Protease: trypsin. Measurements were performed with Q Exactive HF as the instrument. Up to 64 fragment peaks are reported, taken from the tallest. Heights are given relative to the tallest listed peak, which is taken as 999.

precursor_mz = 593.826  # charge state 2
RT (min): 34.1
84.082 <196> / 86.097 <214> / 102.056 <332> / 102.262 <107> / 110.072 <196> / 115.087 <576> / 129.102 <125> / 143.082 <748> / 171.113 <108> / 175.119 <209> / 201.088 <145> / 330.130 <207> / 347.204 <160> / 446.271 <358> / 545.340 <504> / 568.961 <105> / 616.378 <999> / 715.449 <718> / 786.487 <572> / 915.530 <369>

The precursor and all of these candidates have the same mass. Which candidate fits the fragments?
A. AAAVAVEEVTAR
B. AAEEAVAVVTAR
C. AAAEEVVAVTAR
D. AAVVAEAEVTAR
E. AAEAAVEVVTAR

B

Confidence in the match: 99%
Fragment matches: 175.119 is y1; 347.204 is y3; 446.271 is y4; 545.340 is y5; 616.378 is y6; 715.449 is y7; 786.487 is y8; 915.530 is y9; 143.082 is b2; 115.087 is a2; 171.113 is internal-AV; 201.088 is internal-AE; 330.130 is internal-AEE; 102.056 is Imm-E